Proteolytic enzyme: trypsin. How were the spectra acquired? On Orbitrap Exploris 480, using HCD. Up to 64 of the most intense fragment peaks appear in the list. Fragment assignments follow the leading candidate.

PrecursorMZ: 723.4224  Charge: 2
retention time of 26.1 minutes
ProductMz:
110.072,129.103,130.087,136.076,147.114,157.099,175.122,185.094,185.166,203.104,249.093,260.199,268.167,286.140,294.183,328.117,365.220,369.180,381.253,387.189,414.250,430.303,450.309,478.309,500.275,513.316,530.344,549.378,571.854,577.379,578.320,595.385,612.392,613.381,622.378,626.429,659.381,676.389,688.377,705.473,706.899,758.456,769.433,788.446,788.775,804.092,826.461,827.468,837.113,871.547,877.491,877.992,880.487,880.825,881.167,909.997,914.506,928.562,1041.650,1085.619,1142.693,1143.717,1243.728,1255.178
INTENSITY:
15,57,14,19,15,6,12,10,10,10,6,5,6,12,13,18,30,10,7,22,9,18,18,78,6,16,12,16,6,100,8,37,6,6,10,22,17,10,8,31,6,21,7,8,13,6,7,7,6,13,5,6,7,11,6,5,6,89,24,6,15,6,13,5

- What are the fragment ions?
  175.122 [y1] | 530.344 [y5] | 659.381 [y6] | 758.456 [y7] | 871.547 [y8] | 928.562 [y9] | 1041.650 [y10] | 1142.693 [y11] | 571.854 [y11 2+] | 1243.728 [y12] | 622.378 [y12 2+] | 203.104 [b2] | 513.316 [y5-NH3] | 613.381 [y12-H2O 2+] | 185.094 [b2-H2O] | 286.140 [b3-H2O] | 387.189 [b4-H2O] | 500.275 [b5-H2O]

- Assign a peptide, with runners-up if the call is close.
  TTTTIGLVEGLGKR
Est. probability: 0.99
Not ruled out: none found